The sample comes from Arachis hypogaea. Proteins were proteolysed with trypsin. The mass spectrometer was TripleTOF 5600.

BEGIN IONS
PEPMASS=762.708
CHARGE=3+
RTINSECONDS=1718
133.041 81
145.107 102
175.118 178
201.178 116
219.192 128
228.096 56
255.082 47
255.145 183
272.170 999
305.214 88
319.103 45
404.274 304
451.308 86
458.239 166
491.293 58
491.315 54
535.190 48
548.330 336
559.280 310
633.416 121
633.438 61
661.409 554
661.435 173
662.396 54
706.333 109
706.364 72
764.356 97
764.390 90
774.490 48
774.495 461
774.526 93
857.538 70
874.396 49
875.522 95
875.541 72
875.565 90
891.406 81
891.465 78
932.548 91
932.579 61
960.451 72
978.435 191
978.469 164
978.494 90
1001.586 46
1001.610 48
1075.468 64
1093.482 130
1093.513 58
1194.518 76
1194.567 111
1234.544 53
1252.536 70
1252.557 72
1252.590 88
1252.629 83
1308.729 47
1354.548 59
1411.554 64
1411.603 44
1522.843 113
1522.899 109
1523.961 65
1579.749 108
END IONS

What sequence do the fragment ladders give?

Neutral mass 2285.102 Da (precursor m/z 762.708, 3+).

y series from the C-terminal end, starting value H2O + H+ (19.018):
y1 175.118: +156.100 = R
y2 272.170: +97.052 = P
y(n) 458.239: +186.069 = a gap, perhaps W, or A + D, or E + G
y(n) 559.280: +101.041 = T
y(n) 706.364: +147.084 = F
y(n) 978.469: +272.105 = an unassigned stretch
y(n) 1093.482: +115.013 = D
y(n) 1194.518: +101.036 = T
y(n) 1354.548: +160.030 = C(+57.02)
The last y ion falls 931.56 short of MH+, which corresponds to an unassigned stretch

From a start of one proton (1.007), the b ions read from the N-terminal end:
b1 404.274: +403.267 = V with the terminal +304.21
b2 491.315: +87.041 = S
b3 548.330: +57.015 = G
b4 661.409: +113.079 = L/I
b5 774.495: +113.086 = L/I
b6 875.541: +101.046 = T
b7 932.579: +57.038 = G

Partial sequence: [iTRAQ8plex]-VSGLLTGC[Carbamidomethyl]TD<272.105>FT<186.069>PR. Any L could be I.

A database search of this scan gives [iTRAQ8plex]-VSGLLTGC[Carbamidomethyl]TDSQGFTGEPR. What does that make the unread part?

The gap of 272.105 is SQG, calculated 272.112.
The gap of 186.069 is GE, calculated 186.064.
The peptide's calculated mass is 2285.126 Da.

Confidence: 99%
Explained peaks: y1 at 175.118; y2 at 272.170; y4 at 458.239; y5 at 559.280; y6 at 706.364; y9 at 978.469; y10 at 1093.482; y11 at 1194.518; y12 at 1354.548; y13 at 1411.603; b1 at 404.274; b2 at 491.315; b3 at 548.330; b4 at 661.409; b5 at 774.495; b6 at 875.541; b7 at 932.579; y2-NH3 at 255.145; y8-NH3 at 874.396; y9-H2O at 960.451; y10-H2O at 1075.468; b6-H2O at 857.538; a4 at 633.416; TGC[Carbamidomethyl] internal at 319.103; C(cam) immonium at 133.041